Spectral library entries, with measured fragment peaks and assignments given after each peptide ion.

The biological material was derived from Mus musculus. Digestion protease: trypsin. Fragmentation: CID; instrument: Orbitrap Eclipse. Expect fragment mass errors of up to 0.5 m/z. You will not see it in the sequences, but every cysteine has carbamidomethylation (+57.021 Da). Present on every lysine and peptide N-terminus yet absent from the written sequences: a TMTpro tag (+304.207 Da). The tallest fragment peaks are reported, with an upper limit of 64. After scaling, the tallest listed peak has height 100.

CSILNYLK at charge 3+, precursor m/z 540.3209
228.2 2
278.1 1
282.8 2 y2++
333.3 2
364.4 6 y3++
388.5 2
390.0 14 b4++
391.5 2
415.4 2
421.3 10 y4++
433.0 1
446.8 24 b5++
450.3 3
451.4 80 y1
452.6 5 y1 M+1
459.5 2
464.5 2
465.3 2
477.9 5 y5++
488.9 9
490.7 1
497.4 1
502.8 1
505.7 2
508.5 3
510.9 11
511.5 12
514.5 6
519.3 1
520.3 5
521.3 1
522.3 3
528.5 100 b6++
529.9 1
531.5 4
556.6 1
562.5 5
563.5 2
564.6 46 y2
570.9 1
576.5 9
579.5 1
580.4 1
584.1 5
585.0 66 b7++
586.2 2
598.5 8
599.4 3
647.4 1
665.6 13 b3
666.6 2 b3 M+1
667.4 1
701.7 1
727.6 10 y3
728.5 3 y3 M+1
778.5 12 b4
779.6 4 b4 M+1
840.7 1
841.6 2 y4
891.6 2
892.6 14 b5
893.6 2 b5 M+1
1055.7 5 b6
1056.6 1 b6 M+1
Estimated probability: 0.99